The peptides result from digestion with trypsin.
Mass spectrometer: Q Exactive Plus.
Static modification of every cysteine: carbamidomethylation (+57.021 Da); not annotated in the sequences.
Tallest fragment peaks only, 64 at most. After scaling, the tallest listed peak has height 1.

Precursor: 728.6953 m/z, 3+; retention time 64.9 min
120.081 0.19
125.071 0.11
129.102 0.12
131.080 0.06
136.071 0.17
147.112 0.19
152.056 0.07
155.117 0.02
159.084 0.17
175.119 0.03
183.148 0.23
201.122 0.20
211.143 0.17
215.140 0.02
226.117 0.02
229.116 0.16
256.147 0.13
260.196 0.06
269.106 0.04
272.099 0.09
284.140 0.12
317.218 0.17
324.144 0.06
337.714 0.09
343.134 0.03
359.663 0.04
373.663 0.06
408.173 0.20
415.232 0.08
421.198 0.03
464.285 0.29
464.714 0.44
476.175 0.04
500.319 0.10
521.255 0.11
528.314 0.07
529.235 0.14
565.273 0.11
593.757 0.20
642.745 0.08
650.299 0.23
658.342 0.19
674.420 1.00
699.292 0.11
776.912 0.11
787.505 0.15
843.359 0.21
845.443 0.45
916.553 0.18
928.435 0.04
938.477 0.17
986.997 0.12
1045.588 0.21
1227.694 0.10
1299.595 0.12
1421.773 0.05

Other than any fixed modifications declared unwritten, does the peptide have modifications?
Yes, it bears phosphorylation on S8.

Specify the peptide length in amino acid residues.
Residue count: 18.

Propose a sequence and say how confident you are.
IPWHMGHS[Phospho]IEEIPIFGLK, 0.99

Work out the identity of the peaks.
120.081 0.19 [immonium F]
125.071 0.11 [unassigned]
129.102 0.12 [y1-H2O]
131.080 0.06 [unassigned]
136.071 0.17 [unassigned]
147.112 0.19 [y1]
152.056 0.07 [unassigned]
155.117 0.02 [unassigned]
159.084 0.17 [unassigned]
175.119 0.03 [unassigned]
183.148 0.23 [a2]
201.122 0.20 [unassigned]
211.143 0.17 [b2]
215.140 0.02 [unassigned]
226.117 0.02 [unassigned]
229.116 0.16 [unassigned]
256.147 0.13 [unassigned]
260.196 0.06 [y2]
269.106 0.04 [internal-HM]
272.099 0.09 [unassigned]
284.140 0.12 [internal-PW]
317.218 0.17 [y3]
324.144 0.06 [internal-WH]
337.714 0.09 [y6^2]
343.134 0.03 [unassigned]
359.663 0.04 [unassigned]
373.663 0.06 [unassigned]
408.173 0.20 [unassigned]
415.232 0.08 [internal-PIFG]
421.198 0.03 [b7-H2O^2]
464.285 0.29 [y4]
464.714 0.44 [b8-H3PO4^2]
476.175 0.04 [unassigned]
500.319 0.10 [unassigned]
521.255 0.11 [b9-H3PO4^2]
528.314 0.07 [internal-PIFGL]
529.235 0.14 [unassigned]
565.273 0.11 [unassigned]
593.757 0.20 [unassigned]
642.745 0.08 [unassigned]
650.299 0.23 [b11-H3PO4^2]
658.342 0.19 [unassigned]
674.420 1.00 [y6]
699.292 0.11 [b11^2]
776.912 0.11 [y14-H3PO4^2]
787.505 0.15 [y7]
843.359 0.21 [unassigned]
845.443 0.45 [y15-H3PO4^2]
916.553 0.18 [y8]
928.435 0.04 [unassigned]
938.477 0.17 [y16-H3PO4^2]
986.997 0.12 [y17-H3PO4^2]
1045.588 0.21 [y9]
1227.694 0.10 [y11-H3PO4]
1299.595 0.12 [b11-H3PO4]
1421.773 0.05 [y13-H3PO4]